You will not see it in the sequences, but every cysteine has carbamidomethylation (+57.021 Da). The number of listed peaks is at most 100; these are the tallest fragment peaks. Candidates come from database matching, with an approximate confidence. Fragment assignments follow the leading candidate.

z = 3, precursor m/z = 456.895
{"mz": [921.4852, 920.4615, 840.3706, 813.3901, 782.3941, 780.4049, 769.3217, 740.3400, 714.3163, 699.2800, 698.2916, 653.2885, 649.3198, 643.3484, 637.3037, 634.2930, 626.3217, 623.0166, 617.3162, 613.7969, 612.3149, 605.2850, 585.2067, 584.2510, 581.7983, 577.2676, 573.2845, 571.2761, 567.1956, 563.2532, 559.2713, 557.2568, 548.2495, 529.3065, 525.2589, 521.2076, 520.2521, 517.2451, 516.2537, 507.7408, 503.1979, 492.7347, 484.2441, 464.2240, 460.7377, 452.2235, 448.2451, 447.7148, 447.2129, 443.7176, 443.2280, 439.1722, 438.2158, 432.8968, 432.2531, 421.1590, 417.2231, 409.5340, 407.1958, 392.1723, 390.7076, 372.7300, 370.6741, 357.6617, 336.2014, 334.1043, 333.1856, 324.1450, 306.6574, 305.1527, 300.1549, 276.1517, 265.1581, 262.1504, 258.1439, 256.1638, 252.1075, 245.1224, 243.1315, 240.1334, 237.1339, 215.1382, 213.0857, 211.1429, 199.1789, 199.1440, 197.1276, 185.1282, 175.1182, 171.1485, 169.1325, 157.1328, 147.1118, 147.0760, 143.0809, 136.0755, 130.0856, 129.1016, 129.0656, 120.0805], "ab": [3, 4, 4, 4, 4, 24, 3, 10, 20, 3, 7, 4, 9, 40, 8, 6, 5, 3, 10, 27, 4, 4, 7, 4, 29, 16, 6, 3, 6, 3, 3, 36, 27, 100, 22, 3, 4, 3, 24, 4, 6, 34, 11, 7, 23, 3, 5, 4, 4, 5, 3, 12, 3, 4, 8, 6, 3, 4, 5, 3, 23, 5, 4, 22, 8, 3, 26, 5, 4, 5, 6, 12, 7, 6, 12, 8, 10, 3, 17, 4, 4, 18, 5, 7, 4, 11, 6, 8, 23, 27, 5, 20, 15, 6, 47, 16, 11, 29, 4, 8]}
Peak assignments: 529.3065: y5+, 143.0809: b2+, 643.3484: y6+, 557.2568: y10++, 492.7347: y9++, 581.7983: y11-CH4SO++, 548.2495: y10-H2O++, 613.7969: y11++, 333.1856: y3+, 780.4049: y7+, 460.7377: y9-CH4SO++, 390.7076: y7++, 175.1182: y1+, 525.2589: y10-CH4SO++, 157.1328: int(AL-CO), 215.1382: int(LE-CO), 243.1315: int(LE), 258.1439: int(VAS), 252.1075: int(HN), 617.3162: y12-CH4SO++, 649.3198: y12++, 432.2531: y4+, 185.1282: int(AL), 256.1638: b3+, 464.2240: y8++, 265.1581: y5++, 197.1276: int(PV), 300.1549: int(LEG), 262.1504: y2+, 169.1325: int(PV-CO), 626.3217: y6-NH3+, 840.3706: b8+, 920.4615: y9-CH4SO+, 240.1334: int(VAS-H2O), 605.2850: y11-NH3++, 409.5340: y11+++, 334.1043: int(EGM[Oxidation]), 245.1224: y2-NH3+
Peptide: AALEGM[Oxidation]HNPVASR
Assignment confidence: 0.99
Other contenders: none in contention
PTMs: oxidation on M6
Molecular formula: C56H93N19O19S
Intensity explained: 60%
Bond coverage: 12 of 12
Protein: N-terminal acetyltransferase B complex subunit NAA25 homolog (cra-1, Q21986)
Location: 926-938

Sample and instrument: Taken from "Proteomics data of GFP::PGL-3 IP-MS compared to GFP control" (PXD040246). The sample was sourced from Caenorhabditis elegans. Sample conditions: material: embryos; treatment: heat stress (26 °C); extract: GFP-Trap immunoprecipitation. The peptides result from digestion with trypsin. Fragmentation by HCD; spectra measured on Orbitrap Exploris 480.